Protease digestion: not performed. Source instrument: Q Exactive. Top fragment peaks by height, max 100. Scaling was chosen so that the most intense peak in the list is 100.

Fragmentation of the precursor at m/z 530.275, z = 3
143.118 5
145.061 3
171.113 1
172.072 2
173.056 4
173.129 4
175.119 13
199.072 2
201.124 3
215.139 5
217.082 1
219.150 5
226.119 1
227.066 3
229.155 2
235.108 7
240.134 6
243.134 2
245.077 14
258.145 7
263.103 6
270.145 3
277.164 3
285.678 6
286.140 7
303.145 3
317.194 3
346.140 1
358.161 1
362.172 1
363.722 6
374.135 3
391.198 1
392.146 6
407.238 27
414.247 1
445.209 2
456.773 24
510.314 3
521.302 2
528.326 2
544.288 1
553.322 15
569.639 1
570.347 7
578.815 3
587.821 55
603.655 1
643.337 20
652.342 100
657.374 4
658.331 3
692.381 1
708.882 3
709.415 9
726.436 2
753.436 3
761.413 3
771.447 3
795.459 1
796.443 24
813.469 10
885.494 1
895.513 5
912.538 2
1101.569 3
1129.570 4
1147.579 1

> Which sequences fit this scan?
{"DGIEDFVSGVPRAAR": "99%"}

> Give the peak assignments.
652.342 (y12++) | 587.821 (y11++) | 407.238 (y8++) | 796.443 (y8-NH3) | 456.773 (y9++) | 643.337 (y12-H2O++) | 553.322 (y5-NH3) | 245.077 (ED internal) | 175.119 (y1) | 813.469 (y8) | 709.415 (y7-NH3) | 286.140 (b3) | 570.347 (y5) | 258.145 (a3) | 235.108 (DF-CO internal) | 392.146 (EDF internal) | 363.722 (y7++) | 285.678 (y5++) | 263.103 (DF internal) | 895.513 (y9-NH3) | 143.118 (GI-CO internal) | 215.139 (IE-CO internal) | 173.056 (b2) | 145.061 (a2) | 227.066 (ED-H2O internal) | 277.164 (y5-NH3++) | 708.882 (y13++) | 374.135 (EDF-H2O internal) | 317.194 (y3) | 578.815 (y11-H2O++) | 243.134 (IE internal) | 726.436 (y7) | 912.538 (y9) | 521.302 (y10-H2O++) | 358.161 (IED internal) | 391.198 (FVSG internal) | 217.082 (ED-CO internal) | 171.113 (GI internal) | 362.172 (DFV internal) | 795.459 (y8-H2O)

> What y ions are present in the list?
y1, y3, y5, y7, y8, y9, y11, y12 and y13.

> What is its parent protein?
Integrin alpha-V (Itgav, P43406, Mus musculus), residues 264 to 278.

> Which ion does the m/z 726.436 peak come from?
m/z 726.436 is assigned as y7, that is, the last 7 residues (GVPRAAR), charge 1+.

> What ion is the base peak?
The m/z 652.342 peak is y12++, meaning the last 12 residues (EDFVSGVPRAAR), charge 2+.